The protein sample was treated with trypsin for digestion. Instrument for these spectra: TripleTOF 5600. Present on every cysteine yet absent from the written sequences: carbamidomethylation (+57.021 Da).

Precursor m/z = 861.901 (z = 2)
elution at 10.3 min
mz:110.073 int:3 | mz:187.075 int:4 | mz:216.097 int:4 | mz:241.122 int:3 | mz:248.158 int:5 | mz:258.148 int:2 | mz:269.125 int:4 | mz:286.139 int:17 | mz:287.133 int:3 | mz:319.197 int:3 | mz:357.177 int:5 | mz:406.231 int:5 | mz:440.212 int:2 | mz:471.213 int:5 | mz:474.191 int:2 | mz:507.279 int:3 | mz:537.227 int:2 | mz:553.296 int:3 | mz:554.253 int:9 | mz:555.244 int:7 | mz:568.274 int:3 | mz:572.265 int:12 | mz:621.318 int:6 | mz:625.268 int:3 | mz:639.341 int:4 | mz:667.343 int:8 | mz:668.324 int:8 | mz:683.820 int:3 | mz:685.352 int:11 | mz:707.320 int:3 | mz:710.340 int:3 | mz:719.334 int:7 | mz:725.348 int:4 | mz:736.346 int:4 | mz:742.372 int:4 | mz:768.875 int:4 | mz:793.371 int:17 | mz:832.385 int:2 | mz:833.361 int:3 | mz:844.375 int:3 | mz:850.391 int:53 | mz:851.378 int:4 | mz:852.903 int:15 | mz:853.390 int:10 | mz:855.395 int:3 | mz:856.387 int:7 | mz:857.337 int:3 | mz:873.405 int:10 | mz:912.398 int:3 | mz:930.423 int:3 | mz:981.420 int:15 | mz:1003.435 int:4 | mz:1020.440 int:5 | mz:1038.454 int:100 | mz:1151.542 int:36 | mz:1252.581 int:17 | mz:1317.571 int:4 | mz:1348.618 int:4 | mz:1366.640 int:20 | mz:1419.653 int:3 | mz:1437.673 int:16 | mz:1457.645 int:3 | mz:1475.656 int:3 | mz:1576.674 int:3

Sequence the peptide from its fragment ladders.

The precursor m/z of 861.901 at charge 2+ translates to a neutral mass of 1721.787 Da.

The y series goes from the C-terminus, and its starting value is water plus a proton (19.018):
y2 248.158: +229.140 = tentatively K + T, order unknown
y3 319.197: +71.039 = A
y4 406.231: +87.034 = S
y5 507.279: +101.048 = T
y6 621.318: +114.039 = N
y7 736.346: +115.028 = D
y8 793.371: +57.025 = G
y9 850.391: +57.020 = G
y10 981.420: +131.029 = M
y11 1038.454: +57.034 = G
y12 1151.542: +113.088 = L/I
y13 1252.581: +101.039 = T
y14 1366.640: +114.059 = N
y15 1437.673: +71.033 = A
How far from the last y ion to MH+? 285.12 = a gap of unknown composition

b ions, from the N-terminus, starting at a proton (1.007):
b? 187.075: +186.068 = tentatively W, or A + D, or E + G, order unknown
b? 286.139: +99.064 = V
b? 357.177: +71.038 = A
b? 471.213: +114.036 = N
b? 572.265: +101.052 = T
b? 685.352: +113.087 = L/I
b? 742.372: +57.020 = G
b? 873.405: +131.033 = M
b? 930.423: +57.018 = G
b? 1317.571: +387.148 = a gap of unknown composition
b? 1475.656: +158.085 = tentatively A + S, or G + T, order unknown
Step from the final b ion to the whole peptide (MH+ - H2O): 229.13 = tentatively K + T, order unknown

Together the steps give [gap 186.068]VANTLGMGGDNTSA[gap 229.140], with each open stretch written as its mass. Leu and Ile weigh the same, so both are written L.

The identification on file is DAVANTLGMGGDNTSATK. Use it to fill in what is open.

- DA: calculated 186.064, observed 186.068
- TK: calculated 229.143, observed 229.140
Total: 1721.789 Da calculated, 1721.787 Da from the precursor.

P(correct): 85%
Also possible: DAVANTLGMGGDNTSTAK, probability 15%
Peak annotations, assuming the first: y2 at 248.16, y3 at 319.20, y4 at 406.23, y5 at 507.28, y6 at 621.32, y7 at 736.35, y8 at 793.37, y9 at 850.39, y10 at 981.42, y11 at 1038.45, y12 at 1151.54, y13 at 1252.58, y14 at 1366.64, y14++ at 683.82, y15 at 1437.67, y15++ at 719.33, y16++ at 768.88, b2 at 187.08, b3 at 286.14, b4 at 357.18, b5 at 471.21, b6 at 572.27, b7 at 685.35, b8 at 742.37, b9 at 873.41, b10 at 930.42, b14 at 1317.57, b16 at 1475.66, b17 at 1576.67, y9-H2O at 832.39, y9-NH3 at 833.36, y11-H2O at 1020.44, y14-H2O at 1348.62, y15-H2O at 1419.65, y15-H2O++ at 710.34, b6-H2O at 554.25, b6-NH3 at 555.24, b7-H2O at 667.34, b7-NH3 at 668.32, b8-NH3 at 725.35, b9-H2O at 855.40, b9-NH3 at 856.39, b16-H2O at 1457.65, a3 at 258.15, prec-H2O++ at 852.90, prec-NH3++ at 853.39, internal NT at 216.10, internal ANT-H2O at 269.13, internal ANT at 287.13